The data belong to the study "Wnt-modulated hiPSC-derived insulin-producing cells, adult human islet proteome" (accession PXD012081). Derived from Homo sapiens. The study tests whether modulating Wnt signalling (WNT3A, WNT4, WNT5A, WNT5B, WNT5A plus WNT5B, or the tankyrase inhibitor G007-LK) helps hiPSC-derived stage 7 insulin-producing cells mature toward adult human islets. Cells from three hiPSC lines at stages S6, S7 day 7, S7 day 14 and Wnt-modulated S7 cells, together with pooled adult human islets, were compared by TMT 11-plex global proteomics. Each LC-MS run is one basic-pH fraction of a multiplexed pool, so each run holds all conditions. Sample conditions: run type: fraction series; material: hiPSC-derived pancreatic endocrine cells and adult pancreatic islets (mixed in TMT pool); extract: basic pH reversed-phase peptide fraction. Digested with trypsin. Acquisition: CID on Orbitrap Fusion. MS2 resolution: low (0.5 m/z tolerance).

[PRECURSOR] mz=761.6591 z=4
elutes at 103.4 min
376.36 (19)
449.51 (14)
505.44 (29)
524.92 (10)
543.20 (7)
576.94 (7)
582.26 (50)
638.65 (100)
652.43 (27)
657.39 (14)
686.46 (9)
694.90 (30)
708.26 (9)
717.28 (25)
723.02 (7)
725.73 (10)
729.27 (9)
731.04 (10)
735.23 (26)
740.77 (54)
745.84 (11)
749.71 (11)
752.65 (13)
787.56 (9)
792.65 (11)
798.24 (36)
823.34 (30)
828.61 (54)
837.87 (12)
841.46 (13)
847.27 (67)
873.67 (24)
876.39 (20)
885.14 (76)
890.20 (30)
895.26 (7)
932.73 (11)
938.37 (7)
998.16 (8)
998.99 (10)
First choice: (+229.16)-HLVDEPQNLIK(+229.16)QN(+0.98)C(+57.02)DQFEK(+229.16)
Match confidence: 0.35
Not ruled out: (+229.16)-HLVDEPQN(+0.98)LIK(+229.16)QNC(+57.02)DQFEK(+229.16) [0.35]; (+229.16)-HLVDEPQNLIK(+229.16)Q(+0.98)NC(+57.02)DQFEK(+229.16) [0.15]; (+229.16)-HLVDEPQ(+0.98)NLIK(+229.16)QNC(+57.02)DQFEK(+229.16) [0.05]
Species: Bos taurus
Observed mass: 3042.607 Da
Peaks accounted for for the first candidate:
376.36 (19) y1+
449.51 (14) none
505.44 (29) y2+
524.92 (10) b7++
543.20 (7) none
576.94 (7) none
582.26 (50) b8++
638.65 (100) b9++
652.43 (27) y3+
657.39 (14) none
686.46 (9) none
694.90 (30) b10++
708.26 (9) none
717.28 (25) b14+++
723.02 (7) none
725.73 (10) none
729.27 (9) none
731.04 (10) none
735.23 (26) none
740.77 (54) none
745.84 (11) none
749.71 (11) none
752.65 (13) none
787.56 (9) none
792.65 (11) none
798.24 (36) b16+++
823.34 (30) b5+
828.61 (54) y9++
837.87 (12) none
841.46 (13) none
847.27 (67) b17+++
873.67 (24) b11++
876.39 (20) none
885.14 (76) y10++
890.20 (30) b18+++
895.26 (7) none
932.73 (11) y11-H2O++
938.37 (7) none
998.16 (8) none
998.99 (10) y12++